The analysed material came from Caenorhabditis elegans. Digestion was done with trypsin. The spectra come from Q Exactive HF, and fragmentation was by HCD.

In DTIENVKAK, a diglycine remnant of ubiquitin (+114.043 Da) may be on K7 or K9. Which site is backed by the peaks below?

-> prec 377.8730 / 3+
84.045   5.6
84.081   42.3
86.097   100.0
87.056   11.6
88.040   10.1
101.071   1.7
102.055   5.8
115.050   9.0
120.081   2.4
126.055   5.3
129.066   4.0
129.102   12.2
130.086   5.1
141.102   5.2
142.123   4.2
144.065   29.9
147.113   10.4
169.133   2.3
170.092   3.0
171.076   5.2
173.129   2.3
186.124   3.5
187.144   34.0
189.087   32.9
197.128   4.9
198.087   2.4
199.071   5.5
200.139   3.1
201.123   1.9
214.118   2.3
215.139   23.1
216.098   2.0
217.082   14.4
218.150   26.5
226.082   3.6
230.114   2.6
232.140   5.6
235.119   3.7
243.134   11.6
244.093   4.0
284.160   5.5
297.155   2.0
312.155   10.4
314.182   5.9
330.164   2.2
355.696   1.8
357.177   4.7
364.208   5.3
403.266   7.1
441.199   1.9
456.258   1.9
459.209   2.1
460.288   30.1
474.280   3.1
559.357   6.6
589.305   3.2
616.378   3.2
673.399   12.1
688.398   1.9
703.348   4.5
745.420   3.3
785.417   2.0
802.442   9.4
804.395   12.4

Modification site K7, peptide DTIENVK(+114.04)AK. The assignment to K7 agrees with y1 at 147.113 and y2 at 218.150, while the assignment to K9 does not.

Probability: 0.99
Annotated peaks: 84.045 E-H2O immonium; 84.081 K-NH3 immonium; 86.097 L/I immonium; 87.056 N immonium; 88.040 a1; 102.055 E immonium; 129.102 y1-H2O; 130.086 y1-NH3; 147.113 y1; 186.124 int NV-CO; 187.144 int TI-CO; 189.087 a2; 197.128 int TI-H2O; 199.071 b2-H2O; 200.139 y2-H2O; 201.123 y2-NH3; 214.118 int NV; 215.139 int TI; 216.098 int EN-CO; 217.082 b2; 218.150 y2; 226.082 int EN-H2O; 243.134 int IE; 244.093 int EN; 312.155 b3-H2O; 314.182 int K(+114.04)A; 330.164 b3; 357.177 int IEN; 441.199 b4-H2O; 456.258 int NVK(+114.04); 459.209 b4; 460.288 y3; 559.357 y4; 673.399 y5; 785.417 y6-NH3; 802.442 y6